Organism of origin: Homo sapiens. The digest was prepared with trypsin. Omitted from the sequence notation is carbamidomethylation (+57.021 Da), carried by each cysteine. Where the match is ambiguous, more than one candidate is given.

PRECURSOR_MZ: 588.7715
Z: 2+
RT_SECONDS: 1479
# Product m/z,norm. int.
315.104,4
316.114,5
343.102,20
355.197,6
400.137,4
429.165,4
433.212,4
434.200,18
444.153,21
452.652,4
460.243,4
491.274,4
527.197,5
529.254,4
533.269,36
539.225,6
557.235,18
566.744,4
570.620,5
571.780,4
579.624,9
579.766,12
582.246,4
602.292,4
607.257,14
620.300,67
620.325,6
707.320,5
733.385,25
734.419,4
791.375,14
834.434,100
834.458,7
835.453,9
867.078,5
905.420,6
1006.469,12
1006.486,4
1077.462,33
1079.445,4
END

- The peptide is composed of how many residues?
  It has 10 residues.

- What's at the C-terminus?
  Arginine (R).

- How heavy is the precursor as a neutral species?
  Mass (neutral) 1175.528 Da, computed as (m/z − 1.00728) × 2.

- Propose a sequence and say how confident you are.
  {"VY[Phospho]TLSVSGDR": "99%"}

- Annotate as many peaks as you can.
  434.200 y4 | 533.269 y5 | 620.300 y6 | 733.385 y7 | 834.434 y8 | 1077.462 y9 | 343.102 b2 | 444.153 b3 | 557.235 b4 | 602.292 y6-H2O | 579.766 p-H2O++

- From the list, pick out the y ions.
  y4, y5, y6, y7, y8 and y9.

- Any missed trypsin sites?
  No missed sites.

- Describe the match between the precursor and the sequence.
  m/z calculated: 588.7685. Resulting error: +5.2 ppm.

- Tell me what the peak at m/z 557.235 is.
  m/z 557.235: b4, the first 4 residues (VYTL), charge 1+.